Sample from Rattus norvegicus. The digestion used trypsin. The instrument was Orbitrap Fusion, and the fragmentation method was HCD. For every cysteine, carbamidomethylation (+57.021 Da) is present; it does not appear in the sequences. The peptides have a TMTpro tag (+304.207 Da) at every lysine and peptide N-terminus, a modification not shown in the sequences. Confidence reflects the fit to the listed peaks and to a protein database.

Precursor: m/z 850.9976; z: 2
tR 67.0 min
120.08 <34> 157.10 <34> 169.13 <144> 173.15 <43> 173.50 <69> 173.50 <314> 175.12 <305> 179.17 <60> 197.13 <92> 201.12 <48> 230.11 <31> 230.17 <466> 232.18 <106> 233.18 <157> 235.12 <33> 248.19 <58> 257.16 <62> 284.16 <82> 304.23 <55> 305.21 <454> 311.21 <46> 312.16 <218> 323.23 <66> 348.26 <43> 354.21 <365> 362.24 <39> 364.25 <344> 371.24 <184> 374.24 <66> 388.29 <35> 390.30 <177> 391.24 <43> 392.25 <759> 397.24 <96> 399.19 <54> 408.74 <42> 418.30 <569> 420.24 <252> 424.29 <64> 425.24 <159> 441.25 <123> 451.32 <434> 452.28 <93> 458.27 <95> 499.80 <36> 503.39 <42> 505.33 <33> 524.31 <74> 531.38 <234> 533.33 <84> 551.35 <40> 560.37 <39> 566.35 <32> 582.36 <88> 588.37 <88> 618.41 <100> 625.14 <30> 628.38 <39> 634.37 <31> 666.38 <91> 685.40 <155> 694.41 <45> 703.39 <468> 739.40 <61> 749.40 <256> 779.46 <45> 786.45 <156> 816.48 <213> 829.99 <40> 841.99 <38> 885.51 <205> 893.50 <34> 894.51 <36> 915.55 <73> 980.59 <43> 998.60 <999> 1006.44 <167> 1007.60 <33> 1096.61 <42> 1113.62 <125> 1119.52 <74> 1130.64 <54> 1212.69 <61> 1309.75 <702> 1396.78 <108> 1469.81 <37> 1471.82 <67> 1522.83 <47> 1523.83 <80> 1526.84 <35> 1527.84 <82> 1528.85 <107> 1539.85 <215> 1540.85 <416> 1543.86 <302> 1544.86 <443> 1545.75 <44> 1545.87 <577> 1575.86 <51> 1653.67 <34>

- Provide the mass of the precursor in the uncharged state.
  1699.981 Da. Working: subtract the proton mass 1.00728 from the m/z, then multiply by 2.

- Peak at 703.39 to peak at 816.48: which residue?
  Delta = 113.09; match: leucine or isoleucine (L/I) (residue mass 113.08).

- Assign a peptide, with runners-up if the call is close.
  SPVDIVTGGISPVR
Probability correct: 99%
Also possible: none found

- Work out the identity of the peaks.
  y1	175.12
y2-NH3	257.16
int(SPV)	284.16
cleaved tag	305.21
int(PVD)	312.16
y3-NH3	354.21
a1	364.25
y3	371.24
b1	392.25
int(ISPV)	397.24
int(PVDI)	425.24
y4-NH3	441.25
y4	458.27
int(PVDIV)	524.31
a3	560.37
b3	588.37
y6	628.38
y7	685.40
b4	703.39
y8	786.45
b5	816.48
prec-H2O^2	841.99
y9	885.51
b6	915.55
y10-H2O	980.59
y10	998.60
y11-NH3	1096.61
y11	1113.62
b9	1130.64
y12	1212.69
y13	1309.75

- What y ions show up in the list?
  y1, y3, y4, y6, y7, y8, y9, y10, y11, y12 and y13.

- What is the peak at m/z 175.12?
  The annotation at m/z 175.12 is y1, which stands for the last residue (R), charge 1+.

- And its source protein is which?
  Lipopolysaccharide-responsive and beige-like anchor protein (Lrba, A0A0G2JYR4), residues 1511 to 1524.

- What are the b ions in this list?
  b1, b3, b4, b5, b6 and b9.